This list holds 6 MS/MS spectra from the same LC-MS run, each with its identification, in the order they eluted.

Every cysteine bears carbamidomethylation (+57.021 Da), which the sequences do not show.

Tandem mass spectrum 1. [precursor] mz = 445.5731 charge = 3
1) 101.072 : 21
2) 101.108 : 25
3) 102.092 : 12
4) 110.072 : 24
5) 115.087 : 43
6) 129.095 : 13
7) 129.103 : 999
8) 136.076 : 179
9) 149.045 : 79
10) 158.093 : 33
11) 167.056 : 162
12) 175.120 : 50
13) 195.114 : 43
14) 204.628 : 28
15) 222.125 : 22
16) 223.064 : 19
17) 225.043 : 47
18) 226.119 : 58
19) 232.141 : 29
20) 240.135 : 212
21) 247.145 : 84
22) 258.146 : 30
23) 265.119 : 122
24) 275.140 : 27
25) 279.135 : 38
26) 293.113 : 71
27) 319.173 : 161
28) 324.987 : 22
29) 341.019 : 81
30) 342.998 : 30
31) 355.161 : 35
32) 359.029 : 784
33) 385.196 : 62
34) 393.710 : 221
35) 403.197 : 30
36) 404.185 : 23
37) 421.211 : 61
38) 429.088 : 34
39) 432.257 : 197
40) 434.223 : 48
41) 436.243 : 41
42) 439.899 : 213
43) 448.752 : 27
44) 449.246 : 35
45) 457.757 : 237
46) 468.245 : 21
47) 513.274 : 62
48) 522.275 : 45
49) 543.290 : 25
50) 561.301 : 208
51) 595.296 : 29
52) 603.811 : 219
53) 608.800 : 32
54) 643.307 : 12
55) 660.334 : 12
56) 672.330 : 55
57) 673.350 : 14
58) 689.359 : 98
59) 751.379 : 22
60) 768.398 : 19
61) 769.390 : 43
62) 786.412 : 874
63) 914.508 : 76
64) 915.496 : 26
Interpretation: KYEKPQELSGR
Confidence: 0.99
Mods: none
Precursor error: -1.2 ppm
Peaks accounted for:
1) 101.072 : 21 = imm Q
2) 101.108 : 25 = a1
3) 102.092 : 12 = ?
4) 110.072 : 24 = ?
5) 115.087 : 43 = ?
6) 129.095 : 13 = ?
7) 129.103 : 999 = ?
8) 136.076 : 179 = imm Y
9) 149.045 : 79 = ?
10) 158.093 : 33 = y1-NH3
11) 167.056 : 162 = ?
12) 175.120 : 50 = y1
13) 195.114 : 43 = ?
14) 204.628 : 28 = ?
15) 222.125 : 22 = ?
16) 223.064 : 19 = ?
17) 225.043 : 47 = ?
18) 226.119 : 58 = PQ internal
19) 232.141 : 29 = y2
20) 240.135 : 212 = EK-H2O internal
21) 247.145 : 84 = ?
22) 258.146 : 30 = EK internal
23) 265.119 : 122 = YE-CO internal
24) 275.140 : 27 = b2-NH3
25) 279.135 : 38 = ?
26) 293.113 : 71 = YE internal
27) 319.173 : 161 = y3
28) 324.987 : 22 = ?
29) 341.019 : 81 = ?
30) 342.998 : 30 = ?
31) 355.161 : 35 = PQE internal
32) 359.029 : 784 = ?
33) 385.196 : 62 = y7-NH3++
34) 393.710 : 221 = y7++
35) 403.197 : 30 = b3-H2O
36) 404.185 : 23 = b3-NH3
37) 421.211 : 61 = b3
38) 429.088 : 34 = ?
39) 432.257 : 197 = y4
40) 434.223 : 48 = ?
41) 436.243 : 41 = ?
42) 439.899 : 213 = precursor-NH3+++
43) 448.752 : 27 = y8-H2O++
44) 449.246 : 35 = y8-NH3++
45) 457.757 : 237 = y8++
46) 468.245 : 21 = PQEL internal
47) 513.274 : 62 = y9-H2O++
48) 522.275 : 45 = y9++
49) 543.290 : 25 = y5-H2O
50) 561.301 : 208 = y5
51) 595.296 : 29 = y10-NH3++
52) 603.811 : 219 = y10++
53) 608.800 : 32 = ?
54) 643.307 : 12 = ?
55) 660.334 : 12 = ?
56) 672.330 : 55 = y6-NH3
57) 673.350 : 14 = ?
58) 689.359 : 98 = y6
59) 751.379 : 22 = ?
60) 768.398 : 19 = y7-H2O
61) 769.390 : 43 = y7-NH3
62) 786.412 : 874 = y7
63) 914.508 : 76 = y8
64) 915.496 : 26 = ?

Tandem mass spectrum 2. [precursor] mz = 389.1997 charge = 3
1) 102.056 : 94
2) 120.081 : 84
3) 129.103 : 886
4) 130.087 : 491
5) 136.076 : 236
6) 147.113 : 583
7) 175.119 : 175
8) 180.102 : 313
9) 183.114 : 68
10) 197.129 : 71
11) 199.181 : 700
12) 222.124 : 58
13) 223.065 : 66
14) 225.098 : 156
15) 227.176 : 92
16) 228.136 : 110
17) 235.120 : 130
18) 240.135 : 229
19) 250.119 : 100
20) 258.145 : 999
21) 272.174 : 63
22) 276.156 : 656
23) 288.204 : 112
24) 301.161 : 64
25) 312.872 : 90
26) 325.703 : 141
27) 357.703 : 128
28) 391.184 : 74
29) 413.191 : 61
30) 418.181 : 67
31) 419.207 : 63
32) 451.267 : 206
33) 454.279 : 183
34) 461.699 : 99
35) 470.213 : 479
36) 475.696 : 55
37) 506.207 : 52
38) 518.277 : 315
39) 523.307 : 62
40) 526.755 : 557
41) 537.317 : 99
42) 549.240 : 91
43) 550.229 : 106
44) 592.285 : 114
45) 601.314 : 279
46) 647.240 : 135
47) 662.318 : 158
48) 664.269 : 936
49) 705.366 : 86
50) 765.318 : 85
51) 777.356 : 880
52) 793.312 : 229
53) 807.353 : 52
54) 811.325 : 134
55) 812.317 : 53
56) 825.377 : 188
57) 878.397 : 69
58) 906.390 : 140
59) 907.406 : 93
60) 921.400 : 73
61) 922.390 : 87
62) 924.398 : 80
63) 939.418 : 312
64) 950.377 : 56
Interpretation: IINYRDDEK
Confidence: 0.99
Mods: none
Precursor error: -0.2 ppm
Peaks accounted for:
1) 102.056 : 94 = imm E
2) 120.081 : 84 = ?
3) 129.103 : 886 = y1-H2O
4) 130.087 : 491 = y1-NH3
5) 136.076 : 236 = imm Y
6) 147.113 : 583 = y1
7) 175.119 : 175 = ?
8) 180.102 : 313 = ?
9) 183.114 : 68 = ?
10) 197.129 : 71 = ?
11) 199.181 : 700 = a2
12) 222.124 : 58 = ?
13) 223.065 : 66 = ?
14) 225.098 : 156 = ?
15) 227.176 : 92 = b2
16) 228.136 : 110 = IN internal
17) 235.120 : 130 = ?
18) 240.135 : 229 = ?
19) 250.119 : 100 = ?
20) 258.145 : 999 = y2-H2O
21) 272.174 : 63 = ?
22) 276.156 : 656 = y2
23) 288.204 : 112 = ?
24) 301.161 : 64 = ?
25) 312.872 : 90 = ?
26) 325.703 : 141 = ?
27) 357.703 : 128 = ?
28) 391.184 : 74 = y3
29) 413.191 : 61 = y6++
30) 418.181 : 67 = ?
31) 419.207 : 63 = ?
32) 451.267 : 206 = ?
33) 454.279 : 183 = ?
34) 461.699 : 99 = y7-NH3++
35) 470.213 : 479 = y7++
36) 475.696 : 55 = ?
37) 506.207 : 52 = y4
38) 518.277 : 315 = ?
39) 523.307 : 62 = ?
40) 526.755 : 557 = y8++
41) 537.317 : 99 = ?
42) 549.240 : 91 = NYRD internal
43) 550.229 : 106 = YRDD internal
44) 592.285 : 114 = ?
45) 601.314 : 279 = ?
46) 647.240 : 135 = ?
47) 662.318 : 158 = y5
48) 664.269 : 936 = ?
49) 705.366 : 86 = ?
50) 765.318 : 85 = ?
51) 777.356 : 880 = ?
52) 793.312 : 229 = ?
53) 807.353 : 52 = ?
54) 811.325 : 134 = ?
55) 812.317 : 53 = ?
56) 825.377 : 188 = y6
57) 878.397 : 69 = ?
58) 906.390 : 140 = ?
59) 907.406 : 93 = ?
60) 921.400 : 73 = y7-H2O
61) 922.390 : 87 = y7-NH3
62) 924.398 : 80 = ?
63) 939.418 : 312 = y7
64) 950.377 : 56 = ?

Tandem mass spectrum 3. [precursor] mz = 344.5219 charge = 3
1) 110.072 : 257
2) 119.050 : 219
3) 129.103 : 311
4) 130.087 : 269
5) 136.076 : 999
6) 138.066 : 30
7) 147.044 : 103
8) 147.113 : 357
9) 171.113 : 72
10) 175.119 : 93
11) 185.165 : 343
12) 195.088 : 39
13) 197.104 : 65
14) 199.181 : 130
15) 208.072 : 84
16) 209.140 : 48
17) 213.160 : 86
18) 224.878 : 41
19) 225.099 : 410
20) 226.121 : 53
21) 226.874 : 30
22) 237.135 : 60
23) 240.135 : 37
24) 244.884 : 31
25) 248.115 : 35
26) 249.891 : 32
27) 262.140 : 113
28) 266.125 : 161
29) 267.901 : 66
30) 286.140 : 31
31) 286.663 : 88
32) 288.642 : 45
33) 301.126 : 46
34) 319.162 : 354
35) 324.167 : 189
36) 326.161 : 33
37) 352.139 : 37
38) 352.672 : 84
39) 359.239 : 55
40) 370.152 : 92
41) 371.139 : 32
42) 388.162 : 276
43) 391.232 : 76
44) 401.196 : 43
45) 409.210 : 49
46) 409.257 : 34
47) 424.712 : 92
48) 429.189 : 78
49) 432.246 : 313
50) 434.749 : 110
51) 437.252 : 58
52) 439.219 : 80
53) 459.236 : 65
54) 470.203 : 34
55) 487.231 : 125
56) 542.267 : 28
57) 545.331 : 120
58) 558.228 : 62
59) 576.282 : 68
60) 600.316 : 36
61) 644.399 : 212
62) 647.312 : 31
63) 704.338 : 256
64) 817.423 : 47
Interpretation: YSHVILGDK
Confidence: 0.99
Mods: none
Precursor error: -0.8 ppm
Peaks accounted for:
1) 110.072 : 257 = imm H
2) 119.050 : 219 = ?
3) 129.103 : 311 = y1-H2O
4) 130.087 : 269 = y1-NH3
5) 136.076 : 999 = imm Y
6) 138.066 : 30 = ?
7) 147.044 : 103 = ?
8) 147.113 : 357 = y1
9) 171.113 : 72 = LG internal
10) 175.119 : 93 = ?
11) 185.165 : 343 = VI-CO internal
12) 195.088 : 39 = ?
13) 197.104 : 65 = SH-CO internal
14) 199.181 : 130 = ?
15) 208.072 : 84 = ?
16) 209.140 : 48 = HV-CO internal
17) 213.160 : 86 = VI internal
18) 224.878 : 41 = ?
19) 225.099 : 410 = SH internal
20) 226.121 : 53 = ?
21) 226.874 : 30 = ?
22) 237.135 : 60 = HV internal
23) 240.135 : 37 = ?
24) 244.884 : 31 = ?
25) 248.115 : 35 = ?
26) 249.891 : 32 = ?
27) 262.140 : 113 = y2
28) 266.125 : 161 = ?
29) 267.901 : 66 = ?
30) 286.140 : 31 = LGD internal
31) 286.663 : 88 = ?
32) 288.642 : 45 = ?
33) 301.126 : 46 = ?
34) 319.162 : 354 = y3
35) 324.167 : 189 = SHV internal
36) 326.161 : 33 = ?
37) 352.139 : 37 = ?
38) 352.672 : 84 = ?
39) 359.239 : 55 = ?
40) 370.152 : 92 = b3-H2O
41) 371.139 : 32 = ?
42) 388.162 : 276 = b3
43) 391.232 : 76 = y7++
44) 401.196 : 43 = ?
45) 409.210 : 49 = ?
46) 409.257 : 34 = ?
47) 424.712 : 92 = ?
48) 429.189 : 78 = ?
49) 432.246 : 313 = y4
50) 434.749 : 110 = y8++
51) 437.252 : 58 = SHVI internal
52) 439.219 : 80 = ?
53) 459.236 : 65 = a4
54) 470.203 : 34 = ?
55) 487.231 : 125 = b4
56) 542.267 : 28 = ?
57) 545.331 : 120 = y5
58) 558.228 : 62 = ?
59) 576.282 : 68 = ?
60) 600.316 : 36 = b5
61) 644.399 : 212 = y6
62) 647.312 : 31 = ?
63) 704.338 : 256 = ?
64) 817.423 : 47 = ?

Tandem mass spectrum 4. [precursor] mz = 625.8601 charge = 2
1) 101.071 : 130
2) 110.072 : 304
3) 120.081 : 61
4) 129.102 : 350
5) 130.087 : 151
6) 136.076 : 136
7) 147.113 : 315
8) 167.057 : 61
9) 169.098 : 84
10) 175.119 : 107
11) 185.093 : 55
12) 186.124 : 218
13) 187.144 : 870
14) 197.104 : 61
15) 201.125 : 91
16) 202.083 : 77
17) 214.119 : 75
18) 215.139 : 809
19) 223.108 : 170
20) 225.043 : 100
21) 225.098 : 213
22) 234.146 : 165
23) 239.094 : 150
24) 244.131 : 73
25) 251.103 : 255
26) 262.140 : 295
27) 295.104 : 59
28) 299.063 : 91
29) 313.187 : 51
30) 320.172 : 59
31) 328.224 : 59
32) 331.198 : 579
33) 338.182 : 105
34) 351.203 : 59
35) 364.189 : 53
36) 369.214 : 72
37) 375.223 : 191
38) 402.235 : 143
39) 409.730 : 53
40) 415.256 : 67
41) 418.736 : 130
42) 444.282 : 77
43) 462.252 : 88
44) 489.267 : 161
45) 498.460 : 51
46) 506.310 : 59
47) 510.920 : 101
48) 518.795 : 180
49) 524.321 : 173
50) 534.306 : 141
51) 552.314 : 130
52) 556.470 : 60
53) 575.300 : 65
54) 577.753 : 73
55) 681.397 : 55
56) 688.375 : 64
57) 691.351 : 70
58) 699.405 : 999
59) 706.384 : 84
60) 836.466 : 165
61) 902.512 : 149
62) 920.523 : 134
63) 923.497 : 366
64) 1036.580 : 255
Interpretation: TLISHPISAPSK
Confidence: 0.99
Mods: none
Precursor error: +2.1 ppm
Peaks accounted for:
1) 101.071 : 130 = ?
2) 110.072 : 304 = imm H
3) 120.081 : 61 = ?
4) 129.102 : 350 = y1-H2O
5) 130.087 : 151 = y1-NH3
6) 136.076 : 136 = ?
7) 147.113 : 315 = y1
8) 167.057 : 61 = ?
9) 169.098 : 84 = AP internal
10) 175.119 : 107 = ?
11) 185.093 : 55 = PS internal
12) 186.124 : 218 = ?
13) 187.144 : 870 = a2
14) 197.104 : 61 = SH-CO internal
15) 201.125 : 91 = IS internal
16) 202.083 : 77 = ?
17) 214.119 : 75 = ?
18) 215.139 : 809 = b2
19) 223.108 : 170 = ?
20) 225.043 : 100 = ?
21) 225.098 : 213 = SH internal
22) 234.146 : 165 = y2
23) 239.094 : 150 = ?
24) 244.131 : 73 = ?
25) 251.103 : 255 = ?
26) 262.140 : 295 = ?
27) 295.104 : 59 = ?
28) 299.063 : 91 = ?
29) 313.187 : 51 = y3-H2O
30) 320.172 : 59 = ISH-H2O internal
31) 328.224 : 59 = b3
32) 331.198 : 579 = y3
33) 338.182 : 105 = ISH internal
34) 351.203 : 59 = ?
35) 364.189 : 53 = ?
36) 369.214 : 72 = PISA internal
37) 375.223 : 191 = ?
38) 402.235 : 143 = y4
39) 409.730 : 53 = y8-H2O++
40) 415.256 : 67 = b4
41) 418.736 : 130 = y8++
42) 444.282 : 77 = ?
43) 462.252 : 88 = y9++
44) 489.267 : 161 = y5
45) 498.460 : 51 = ?
46) 506.310 : 59 = ?
47) 510.920 : 101 = ?
48) 518.795 : 180 = y10++
49) 524.321 : 173 = a5
50) 534.306 : 141 = b5-H2O
51) 552.314 : 130 = b5
52) 556.470 : 60 = ?
53) 575.300 : 65 = ?
54) 577.753 : 73 = ?
55) 681.397 : 55 = y7-H2O
56) 688.375 : 64 = ?
57) 691.351 : 70 = ?
58) 699.405 : 999 = y7
59) 706.384 : 84 = ?
60) 836.466 : 165 = y8
61) 902.512 : 149 = b9-H2O
62) 920.523 : 134 = b9
63) 923.497 : 366 = y9
64) 1036.580 : 255 = y10

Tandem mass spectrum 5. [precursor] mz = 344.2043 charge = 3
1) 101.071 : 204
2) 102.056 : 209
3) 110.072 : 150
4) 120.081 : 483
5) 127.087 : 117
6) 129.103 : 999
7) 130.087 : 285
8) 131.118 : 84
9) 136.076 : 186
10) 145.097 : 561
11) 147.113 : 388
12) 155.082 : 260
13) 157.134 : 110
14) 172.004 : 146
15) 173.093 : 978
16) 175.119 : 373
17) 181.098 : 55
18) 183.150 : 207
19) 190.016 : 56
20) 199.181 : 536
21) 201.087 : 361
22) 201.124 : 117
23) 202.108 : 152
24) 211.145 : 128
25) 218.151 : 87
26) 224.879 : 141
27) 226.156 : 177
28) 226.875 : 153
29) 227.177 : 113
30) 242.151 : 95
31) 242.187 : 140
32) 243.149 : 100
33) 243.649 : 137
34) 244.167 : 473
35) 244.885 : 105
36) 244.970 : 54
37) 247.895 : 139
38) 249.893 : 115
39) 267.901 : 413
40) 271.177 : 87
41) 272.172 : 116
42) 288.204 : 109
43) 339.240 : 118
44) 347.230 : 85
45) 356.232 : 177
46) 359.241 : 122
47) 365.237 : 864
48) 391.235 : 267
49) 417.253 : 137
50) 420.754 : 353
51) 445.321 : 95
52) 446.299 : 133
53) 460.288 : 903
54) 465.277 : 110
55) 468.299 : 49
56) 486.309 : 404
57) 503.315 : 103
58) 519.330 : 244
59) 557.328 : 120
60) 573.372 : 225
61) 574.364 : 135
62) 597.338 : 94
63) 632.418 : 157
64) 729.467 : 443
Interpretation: TAEPLKFPK
Confidence: 0.99
Mods: none
Precursor error: +5.0 ppm
Peaks accounted for:
1) 101.071 : 204 = ?
2) 102.056 : 209 = imm E
3) 110.072 : 150 = ?
4) 120.081 : 483 = imm F
5) 127.087 : 117 = ?
6) 129.103 : 999 = y1-H2O
7) 130.087 : 285 = y1-NH3
8) 131.118 : 84 = ?
9) 136.076 : 186 = ?
10) 145.097 : 561 = a2
11) 147.113 : 388 = y1
12) 155.082 : 260 = b2-H2O
13) 157.134 : 110 = ?
14) 172.004 : 146 = ?
15) 173.093 : 978 = b2
16) 175.119 : 373 = ?
17) 181.098 : 55 = ?
18) 183.150 : 207 = ?
19) 190.016 : 56 = ?
20) 199.181 : 536 = ?
21) 201.087 : 361 = ?
22) 201.124 : 117 = ?
23) 202.108 : 152 = ?
24) 211.145 : 128 = ?
25) 218.151 : 87 = ?
26) 224.879 : 141 = ?
27) 226.156 : 177 = y2-H2O
28) 226.875 : 153 = ?
29) 227.177 : 113 = ?
30) 242.151 : 95 = ?
31) 242.187 : 140 = ?
32) 243.149 : 100 = ?
33) 243.649 : 137 = ?
34) 244.167 : 473 = y2
35) 244.885 : 105 = ?
36) 244.970 : 54 = ?
37) 247.895 : 139 = ?
38) 249.893 : 115 = ?
39) 267.901 : 413 = ?
40) 271.177 : 87 = ?
41) 272.172 : 116 = ?
42) 288.204 : 109 = ?
43) 339.240 : 118 = PLK internal
44) 347.230 : 85 = ?
45) 356.232 : 177 = ?
46) 359.241 : 122 = ?
47) 365.237 : 864 = y6++
48) 391.235 : 267 = y3
49) 417.253 : 137 = ?
50) 420.754 : 353 = y7-H2O++
51) 445.321 : 95 = ?
52) 446.299 : 133 = ?
53) 460.288 : 903 = ?
54) 465.277 : 110 = y8++
55) 468.299 : 49 = ?
56) 486.309 : 404 = PLKF internal
57) 503.315 : 103 = ?
58) 519.330 : 244 = y4
59) 557.328 : 120 = ?
60) 573.372 : 225 = ?
61) 574.364 : 135 = ?
62) 597.338 : 94 = ?
63) 632.418 : 157 = y5
64) 729.467 : 443 = y6

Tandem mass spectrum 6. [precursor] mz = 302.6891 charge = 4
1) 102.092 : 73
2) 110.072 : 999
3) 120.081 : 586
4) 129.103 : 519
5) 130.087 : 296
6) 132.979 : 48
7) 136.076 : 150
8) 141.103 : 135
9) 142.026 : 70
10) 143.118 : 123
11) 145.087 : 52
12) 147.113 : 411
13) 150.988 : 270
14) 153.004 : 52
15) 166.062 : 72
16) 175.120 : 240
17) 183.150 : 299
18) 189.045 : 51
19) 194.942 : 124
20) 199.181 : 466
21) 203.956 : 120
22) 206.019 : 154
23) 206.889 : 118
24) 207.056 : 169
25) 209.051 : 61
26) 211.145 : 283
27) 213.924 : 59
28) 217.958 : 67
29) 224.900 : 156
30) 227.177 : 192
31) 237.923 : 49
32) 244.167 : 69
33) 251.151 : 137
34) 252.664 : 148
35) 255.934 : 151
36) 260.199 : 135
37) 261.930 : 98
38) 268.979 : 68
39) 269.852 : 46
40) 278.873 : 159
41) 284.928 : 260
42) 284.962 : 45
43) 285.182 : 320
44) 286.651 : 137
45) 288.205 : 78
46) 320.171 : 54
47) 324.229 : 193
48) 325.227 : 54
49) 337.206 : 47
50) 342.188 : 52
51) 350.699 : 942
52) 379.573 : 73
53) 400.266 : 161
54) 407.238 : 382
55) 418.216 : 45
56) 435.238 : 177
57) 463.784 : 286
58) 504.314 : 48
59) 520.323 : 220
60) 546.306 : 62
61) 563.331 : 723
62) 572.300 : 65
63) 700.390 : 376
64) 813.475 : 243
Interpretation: APLLLHYRPK
Confidence: 0.99
Mods: none
Precursor error: +3.0 ppm
Peaks accounted for:
1) 102.092 : 73 = ?
2) 110.072 : 999 = imm H
3) 120.081 : 586 = ?
4) 129.103 : 519 = y1-H2O
5) 130.087 : 296 = y1-NH3
6) 132.979 : 48 = ?
7) 136.076 : 150 = imm Y
8) 141.103 : 135 = a2
9) 142.026 : 70 = ?
10) 143.118 : 123 = ?
11) 145.087 : 52 = ?
12) 147.113 : 411 = y1
13) 150.988 : 270 = ?
14) 153.004 : 52 = ?
15) 166.062 : 72 = ?
16) 175.120 : 240 = ?
17) 183.150 : 299 = PL-CO internal
18) 189.045 : 51 = ?
19) 194.942 : 124 = ?
20) 199.181 : 466 = LL-CO internal
21) 203.956 : 120 = ?
22) 206.019 : 154 = ?
23) 206.889 : 118 = ?
24) 207.056 : 169 = ?
25) 209.051 : 61 = ?
26) 211.145 : 283 = PL internal
27) 213.924 : 59 = ?
28) 217.958 : 67 = ?
29) 224.900 : 156 = ?
30) 227.177 : 192 = LL internal
31) 237.923 : 49 = ?
32) 244.167 : 69 = y2
33) 251.151 : 137 = LH internal
34) 252.664 : 148 = ?
35) 255.934 : 151 = ?
36) 260.199 : 135 = ?
37) 261.930 : 98 = ?
38) 268.979 : 68 = ?
39) 269.852 : 46 = ?
40) 278.873 : 159 = ?
41) 284.928 : 260 = y9++++
42) 284.962 : 45 = ?
43) 285.182 : 320 = y9++++ 13C
44) 286.651 : 137 = ?
45) 288.205 : 78 = ?
46) 320.171 : 54 = YR internal
47) 324.229 : 193 = PLL internal
48) 325.227 : 54 = ?
49) 337.206 : 47 = ?
50) 342.188 : 52 = y5-NH3++
51) 350.699 : 942 = y5++
52) 379.573 : 73 = y9+++
53) 400.266 : 161 = y3
54) 407.238 : 382 = y6++
55) 418.216 : 45 = ?
56) 435.238 : 177 = ?
57) 463.784 : 286 = y7++
58) 504.314 : 48 = ?
59) 520.323 : 220 = y8++
60) 546.306 : 62 = y4-NH3
61) 563.331 : 723 = y4
62) 572.300 : 65 = ?
63) 700.390 : 376 = y5
64) 813.475 : 243 = y6

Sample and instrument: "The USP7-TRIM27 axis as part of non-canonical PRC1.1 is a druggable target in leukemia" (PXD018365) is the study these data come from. This sample is of Homo sapiens origin. Experimental condition: strain: K562; genotype: expressing GFP-RING1B; treatment: vehicle (DMSO); extract: GFP-Trap pull-down. The protein sample was treated with trypsin for digestion. Acquisition details: instrument Q Exactive, fragmentation HCD.